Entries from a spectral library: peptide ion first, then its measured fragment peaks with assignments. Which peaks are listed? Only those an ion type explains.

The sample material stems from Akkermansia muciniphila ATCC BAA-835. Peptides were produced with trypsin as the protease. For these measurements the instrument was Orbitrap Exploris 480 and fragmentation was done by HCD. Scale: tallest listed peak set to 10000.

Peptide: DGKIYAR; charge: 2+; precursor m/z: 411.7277
112.087/842 (imm R-NH3)
136.076/669 (imm Y)
145.061/343 (a2)
157.108/188 (y1-H2O)
158.092/233 (y1-NH3)
173.056/184 (b2)
175.119/2692 (y1)
229.130/408 (y2-NH3)
246.156/642 (y2)
283.140/1332 (b3-H2O)
301.151/691 (b3)
317.189/588 (y5-NH3++)
325.704/1015 (y5++)
354.213/2576 (y6++)
392.195/359 (y3-NH3)
396.222/476 (b4-H2O)
403.217/1269 (precursor-NH3++)
409.219/7229 (y3)
414.234/752 (b4)
505.274/173 (y4-NH3)
522.303/10000 (y4)
650.398/613 (y5)
707.422/276 (y6)
P(correct): 99%

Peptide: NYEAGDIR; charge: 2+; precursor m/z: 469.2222
102.055/1183 (imm E)
136.075/7598 (imm Y)
175.118/3770 (y1)
240.099/748 (int(EAG-H2O))
250.118/6909 (a2)
258.110/1071 (int(EAG))
261.088/1256 (b2-NH3)
278.114/1781 (b2)
288.202/10000 (y2)
407.154/1093 (b3)
443.226/901 (y4-NH3)
460.243/5474 (y4)
531.289/6533 (y5)
642.318/1969 (y6-H2O)
660.327/8730 (y6)
823.390/969 (y7)
P(correct): 99%

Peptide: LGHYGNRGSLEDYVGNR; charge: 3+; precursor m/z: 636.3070
110.071/10000 (imm H)
171.113/1422 (b2)
175.120/733 (y1)
308.171/1874 (b3)
362.175/662 (y6++)
579.608/5747 (y15+++)
598.614/1713 (y16+++)
608.314/1619 (y5)
650.316/771 (b12++)
718.846/4589 (y13++)
723.320/1091 (b13-NH3++)
800.379/6902 (y14++)
897.413/1392 (y16++)
P(correct): 90%

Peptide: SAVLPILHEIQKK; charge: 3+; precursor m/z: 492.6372
101.071/366 (imm Q)
110.071/405 (imm H)
129.102/1259 (y1-H2O)
130.086/341 (y1-NH3)
131.081/4170 (a2)
143.118/332 (int(AV-CO))
147.113/682 (y1)
159.076/2471 (b2)
171.113/378 (int(AV))
183.149/1409 (int(LP-CO))
185.165/1425 (int(VL-CO))
211.144/1367 (int(LP))
213.160/473 (int(VL))
240.134/175 (b3-H2O)
251.152/147 (int(LH))
258.144/1483 (b3)
275.208/421 (y2)
310.213/146 (int(VLP))
324.228/625 (int(LPI))
380.193/163 (int(LHE))
391.728/410 (y6++)
403.266/160 (y3)
423.296/123 (int(VLPI))
448.272/1009 (y7++)
461.290/230 (int(PILH))
471.773/117 (b9-H2O++)
504.813/588 (y8++)
508.253/204 (int(HEIQ))
516.352/434 (y4)
544.334/421 (y9-H2O++)
544.831/481 (y9-NH3++)
553.340/10000 (y9++)
600.874/281 (y10-H2O++)
609.883/2520 (y10++)
645.393/731 (y5)
659.416/748 (y11++)
703.413/512 (int(PILHEI))
782.451/2089 (y6)
895.536/1793 (y7)
1008.612/537 (y8)
1105.673/1555 (y9)
P(correct): 99%

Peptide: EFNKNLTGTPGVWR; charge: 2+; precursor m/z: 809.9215
120.081/936 (imm F)
158.092/1877 (y1-NH3)
175.119/2298 (y1)
243.144/1935 (int(NK))
249.123/1223 (a2)
259.108/726 (b2-H2O)
277.119/904 (b2)
361.199/727 (y2)
373.151/781 (b3-H2O)
391.161/578 (b3)
501.245/622 (b4-H2O)
519.257/690 (b4)
597.309/889 (y5-NH3)
614.341/5730 (y5)
616.274/1414 (b5-NH3)
633.301/1144 (b5)
663.352/707 (y12-NH3++)
671.863/1557 (y12++)
715.385/768 (y6)
728.376/1007 (b6-H2O)
745.398/835 (y13++)
746.383/1515 (b6)
772.410/6592 (y7)
800.915/7330 (precursor-H2O++)
801.412/7965 (precursor-NH3++)
829.423/527 (b7-H2O)
847.433/836 (b7)
873.458/9569 (y8)
986.542/6785 (y9)
988.471/519 (b9-NH3)
1005.500/609 (b9)
1083.560/827 (y10-NH3)
1100.584/10000 (y10)
1342.726/796 (y12)
P(correct): 99%

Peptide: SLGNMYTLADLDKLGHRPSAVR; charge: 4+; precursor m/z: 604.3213
104.053/691 (imm M)
136.075/608 (imm Y)
172.071/1573 (int(GN))
173.128/10000 (a2)
175.119/468 (y1)
187.144/390 (int(TL-CO))
201.123/2167 (b2)
215.138/213 (int(TL))
218.096/237 (int(NM-CO))
237.123/337 (int(YT-CO))
240.134/133 (b3-H2O)
246.091/152 (int(NM))
247.106/170 (int(YT-H2O))
258.144/411 (b3)
265.118/297 (int(YT))
267.115/498 (int(MY-CO))
285.154/142 (int(LGN))
295.111/229 (int(MY))
303.112/1167 (int(GNM))
355.157/229 (b4-NH3)
372.187/248 (b4)
396.160/188 (int(MYT))
409.153/148 (int(NMY))
411.738/152 (y7++)
440.251/422 (y8++)
450.263/147 (y12+++)
450.599/166 (y12+++ 13C)
466.174/143 (int(GNMY))
488.607/200 (y13+++)
496.792/489 (y9++)
503.229/157 (b5)
512.288/831 (y14+++)
529.312/344 (y5)
549.981/828 (y15+++)
550.313/952 (y15+++ 13C)
560.838/2327 (y10++)
583.663/1608 (y16+++)
600.064/164 (precursor-NH3++++)
618.354/822 (y11++)
638.017/2028 (y17+++)
674.893/1887 (y12++)
681.698/959 (y18+++)
719.708/195 (y19+++)
720.046/291 (y19+++ 13C)
723.895/207 (y13-NH3++)
732.408/2874 (y13++)
738.720/1652 (y20+++)
758.917/264 (y14-H2O++)
759.418/413 (y14-NH3++)
767.926/6001 (y14++)
815.952/392 (y15-NH3++)
824.467/3936 (y15++)
865.987/326 (y16-H2O++)
866.486/443 (y16-NH3++)
874.993/6001 (y16++)
947.513/358 (y17-H2O++)
956.524/2805 (y17++)
1022.038/530 (y18++)
P(correct): 99%